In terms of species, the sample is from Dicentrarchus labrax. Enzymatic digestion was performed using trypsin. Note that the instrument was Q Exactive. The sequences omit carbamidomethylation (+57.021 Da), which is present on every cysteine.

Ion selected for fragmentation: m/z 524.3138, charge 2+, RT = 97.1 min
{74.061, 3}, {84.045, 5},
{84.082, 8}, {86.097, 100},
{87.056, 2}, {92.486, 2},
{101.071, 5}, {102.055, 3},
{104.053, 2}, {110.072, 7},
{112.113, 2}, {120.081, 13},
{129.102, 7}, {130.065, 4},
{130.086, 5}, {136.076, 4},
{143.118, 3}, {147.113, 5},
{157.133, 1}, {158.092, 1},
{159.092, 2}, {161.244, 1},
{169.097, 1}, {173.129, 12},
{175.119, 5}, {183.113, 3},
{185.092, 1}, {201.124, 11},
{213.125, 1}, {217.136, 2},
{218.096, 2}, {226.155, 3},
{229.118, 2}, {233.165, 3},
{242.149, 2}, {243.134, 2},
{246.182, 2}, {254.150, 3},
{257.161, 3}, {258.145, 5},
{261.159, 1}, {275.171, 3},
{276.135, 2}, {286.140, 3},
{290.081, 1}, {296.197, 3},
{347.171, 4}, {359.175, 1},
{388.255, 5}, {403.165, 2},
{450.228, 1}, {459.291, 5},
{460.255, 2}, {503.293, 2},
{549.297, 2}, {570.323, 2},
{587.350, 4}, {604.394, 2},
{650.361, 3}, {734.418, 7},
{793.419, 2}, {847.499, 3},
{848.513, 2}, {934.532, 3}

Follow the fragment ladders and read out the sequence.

Precursor neutral mass is 1046.613 Da (m/z 524.3138, charge state 2+).

y ladder (C-terminus first), start = water + proton (19.018):
y1 147.113: +128.095 = K
y2 275.171: +128.058 = Q
y3 388.255: +113.084 = L/I
y4 459.291: +71.036 = A
y5 587.350: +128.059 = Q
y6 734.418: +147.068 = F
y7 847.499: +113.081 = L/I
y8 934.532: +87.033 = S
MH+ - last y ion: 113.09 = L/I

The peptide that matches is ISLFQALQK, with a calculated mass of 1046.612 Da. Note that the steps do not separate L from I.

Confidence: high, 99%
Fragment assignments: 147.113 = y1; 275.171 = y2; 388.255 = y3; 459.291 = y4; 587.350 = y5; 734.418 = y6; 847.499 = y7; 934.532 = y8; 201.124 = b2; 129.102 = y1-18; 130.086 = y1-17; 257.161 = y2-18; 258.145 = y2-17; 570.323 = y5-17; 183.113 = b2-18; 296.197 = b3-18; 173.129 = a2; 233.165 = int(LF-28); 242.149 = int(LQ); 261.159 = int(LF); 276.135 = int(FQ); 347.171 = int(FQA); 460.255 = int(LFQA); 84.045 = imm Q-17; 84.082 = imm K-17; 86.097 = imm L/I; 101.071 = imm Q; 120.081 = imm F